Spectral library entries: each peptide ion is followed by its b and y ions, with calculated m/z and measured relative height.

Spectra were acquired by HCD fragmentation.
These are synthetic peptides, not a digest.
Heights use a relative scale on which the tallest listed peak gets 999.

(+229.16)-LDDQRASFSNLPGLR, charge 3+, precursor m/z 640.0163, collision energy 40
175.119 559 y1
221.642 20 y4^2
288.203 30 y2
343.254 140 b1
345.224 50 y3
429.238 70 b5^2
442.277 440 y4
458.281 420 b2
464.756 20 b6^2
508.272 30 b7^2
555.361 90 y5
573.308 999 b3
581.806 40 b8^2
609.341 30 y11^2
625.322 80 b9^2
669.404 80 y6
673.370 659 y12^2
682.344 410 b10^2
701.367 100 b4
730.884 90 y13^2
738.886 60 b11^2
756.436 210 y7
787.412 20 b12^2
788.397 30 y14^2
815.923 50 b13^2
872.465 40 b14^2
903.505 110 y8
990.537 160 y9
1061.574 200 y10
1363.680 20 b10

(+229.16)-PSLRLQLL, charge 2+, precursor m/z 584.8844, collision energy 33
132.102 40 y1
245.186 130 y2
342.224 20 b4^2
373.245 10 y3
398.766 80 b5^2
462.795 999 b6^2
519.337 639 b7^2
683.440 30 b4
796.524 100 b5
924.583 180 b6
1037.667 20 b7

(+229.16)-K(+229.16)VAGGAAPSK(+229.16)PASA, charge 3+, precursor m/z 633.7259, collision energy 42
177.087 110 y2
248.124 60 y3
294.218 360 b1^2
343.752 300 b2^2
345.177 340 y4
379.270 250 b3^2
407.781 240 b4^2
436.292 939 b5^2
443.763 50 y7^2
471.810 999 b6^2
507.329 779 b7^2
587.428 330 b1
599.371 60 b9^2
686.497 130 b2
702.435 150 y5
757.534 140 b3
789.467 150 y6
814.555 70 b4
871.577 220 b5
886.520 450 y7
942.614 340 b6
957.557 70 y8
1013.651 320 b7
1028.594 20 y9
1142.637 50 y11
1197.736 60 b9
1213.674 50 y12

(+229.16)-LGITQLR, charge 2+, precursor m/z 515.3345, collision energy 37
175.119 999 y1
288.203 90 y2
343.254 290 b1
400.276 330 b2
416.262 60 y3
513.360 639 b3
517.309 120 y4
614.407 470 b4
630.393 60 y5
687.415 619 y6
742.466 649 b5
855.550 210 b6

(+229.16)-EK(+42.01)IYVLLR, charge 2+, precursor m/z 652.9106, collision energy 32
175.119 999 y1
288.203 60 y2
359.213 280 b1
401.287 90 y3
403.237 150 b4^2
452.771 230 b5^2
500.355 50 y4
509.313 50 b6^2
529.318 250 b2
642.402 450 b3
663.419 220 y5
776.503 150 y6
805.466 470 b4
904.534 709 b5
946.608 280 y7
1017.618 509 b6
1130.702 300 b7

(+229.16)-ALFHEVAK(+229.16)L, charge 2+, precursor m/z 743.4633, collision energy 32
301.207 569 b1
414.291 859 b2
463.287 100 y6^2
489.360 290 y2
536.821 30 y7^2
560.397 460 y3
561.360 749 b3
593.363 100 y8^2
659.465 559 y4
677.916 999 b8^2
698.419 390 b4
788.508 579 y5
827.461 470 b5
925.567 669 y6
926.530 400 b6
997.567 180 b7
1072.635 380 y7
1185.719 190 y8

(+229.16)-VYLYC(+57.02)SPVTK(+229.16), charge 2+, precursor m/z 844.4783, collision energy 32
329.239 999 b1
376.276 589 y1
477.323 509 y2
492.302 909 b2
576.392 50 y3
605.386 809 b3
673.445 969 y4
760.477 569 y5
768.449 480 b4
920.507 559 y6
928.480 360 b5
1015.512 420 b6
1083.571 639 y7
1196.655 350 y8
1211.633 150 b8
1312.681 80 b9
1359.718 579 y9

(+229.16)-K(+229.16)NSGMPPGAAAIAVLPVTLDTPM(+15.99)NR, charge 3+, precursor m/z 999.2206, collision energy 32
175.119 40 y1
488.786 80 b5^2
533.250 40 y4
537.312 60 b6^2
580.292 50 y10^2
614.350 50 b8^2
634.298 140 y5
649.868 180 b9^2
685.387 360 b10^2
720.905 979 b11^2
749.325 20 y6
777.447 639 b12^2
812.966 999 b13^2
862.500 400 b14^2
919.042 60 b15^2
963.456 50 y8
976.565 250 b5
1010.548 30 y20^2
1159.578 460 y10
1272.662 80 y11
1371.730 50 y12
1440.803 30 b11
1442.767 60 y13
1555.851 20 y14

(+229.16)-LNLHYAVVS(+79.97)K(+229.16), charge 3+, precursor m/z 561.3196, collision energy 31
321.675 20 y3^2
343.254 40 b1
354.224 999 b4^2
376.276 130 y1
435.755 559 b5^2
457.297 170 b2
471.274 669 b6^2
520.808 140 b7^2
543.274 80 y2
570.381 689 b3
642.343 20 y3
707.440 230 b4
741.411 30 y4
812.448 20 y5
870.503 20 b5
941.541 20 b6

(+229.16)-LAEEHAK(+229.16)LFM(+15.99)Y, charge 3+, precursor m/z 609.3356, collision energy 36
182.081 39 y1
329.117 92 y2
343.254 92 b1
405.221 736 b5^2
414.291 118 b2
440.740 316 b6^2
476.185 26 y3
543.334 460 b3
577.815 26 y7^2
619.369 473 b7^2
672.377 999 b4
675.911 184 b8^2
749.445 92 b9^2
809.435 92 b5
880.473 53 b6
946.527 39 y5
1017.564 39 y6